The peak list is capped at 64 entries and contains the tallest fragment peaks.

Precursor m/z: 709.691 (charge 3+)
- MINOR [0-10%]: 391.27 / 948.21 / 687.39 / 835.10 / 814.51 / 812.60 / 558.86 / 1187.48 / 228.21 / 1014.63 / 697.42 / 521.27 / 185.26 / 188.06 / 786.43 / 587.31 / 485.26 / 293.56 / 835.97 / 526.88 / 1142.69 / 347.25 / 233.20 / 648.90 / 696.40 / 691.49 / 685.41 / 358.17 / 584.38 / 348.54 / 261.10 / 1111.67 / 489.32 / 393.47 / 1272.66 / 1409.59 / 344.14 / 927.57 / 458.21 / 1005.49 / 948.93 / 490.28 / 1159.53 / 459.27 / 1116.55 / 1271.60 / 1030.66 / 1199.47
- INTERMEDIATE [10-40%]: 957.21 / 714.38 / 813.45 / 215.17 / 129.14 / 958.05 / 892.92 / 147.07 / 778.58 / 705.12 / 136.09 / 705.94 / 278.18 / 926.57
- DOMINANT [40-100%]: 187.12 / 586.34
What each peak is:
- 147.07: y1+ +K
- 278.18: y2+ +M
- 391.27: y3+ +L
- 1005.49: y8+
- 1142.69: y9+ +H
- 1271.60: y10+ +E
- 705.12: y11++ +H
- 778.58: y12++ +F
- 835.10: y13++ +I
- 892.92: y14++ +D
- 957.21: y15++ +E
- 215.17: b2+ +TL
- 344.14: b3+ +E
- 812.60: b13++
- 129.14: y1-H2O+
- 261.10: y2-NH3+
- 948.21: y15-H2O++
- 187.12: a2+
Proposed sequence: TLEDIFHEHMQELILMK (prob. 99%)
PTMs: none | Calculated monoisotopic mass: 2126.0540 Da | Explained intensity: 45% | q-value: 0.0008 | Protein: F-box only protein 31 (FBXO31, Q5XUX0) | Species: Homo sapiens

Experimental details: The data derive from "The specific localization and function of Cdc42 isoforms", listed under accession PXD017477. Sample organism: Homo sapiens. The sample: strain: HEK; material: cell lysate; extract: GFP-Trap immunoprecipitation, on-bead trypsin/LysC digest; time: 2 days after transfection. enzyme=trypsin. Fragmentation was carried out by HCD, with Orbitrap Fusion as the instrument. Low-resolution MS/MS; allow 0.5 m/z on fragment masses.